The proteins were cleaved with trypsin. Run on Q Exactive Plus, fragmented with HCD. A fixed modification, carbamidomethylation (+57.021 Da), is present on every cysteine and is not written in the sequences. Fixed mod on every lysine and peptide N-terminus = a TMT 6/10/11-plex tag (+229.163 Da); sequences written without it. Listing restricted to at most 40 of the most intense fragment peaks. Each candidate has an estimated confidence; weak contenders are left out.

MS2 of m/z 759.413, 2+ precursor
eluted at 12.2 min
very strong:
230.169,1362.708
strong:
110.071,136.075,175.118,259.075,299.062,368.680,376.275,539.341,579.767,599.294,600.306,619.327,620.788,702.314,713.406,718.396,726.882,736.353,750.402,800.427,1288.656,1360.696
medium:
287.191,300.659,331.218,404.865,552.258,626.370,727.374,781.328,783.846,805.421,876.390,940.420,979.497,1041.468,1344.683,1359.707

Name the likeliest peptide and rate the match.
GSGSTVSSSYK - very strong, 99%

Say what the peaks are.
136.075 immonium Y, 230.169 whole tag, 287.191 b(1), 376.275 y(1), 539.341 y(2), 619.327 b(5), 626.370 y(3), 713.406 y(4), 718.396 b(6), 750.402 precursor-18^2, 800.427 y(5), 805.421 b(7), 979.497 b(9)

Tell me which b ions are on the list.
b1, b5, b6, b7 and b9.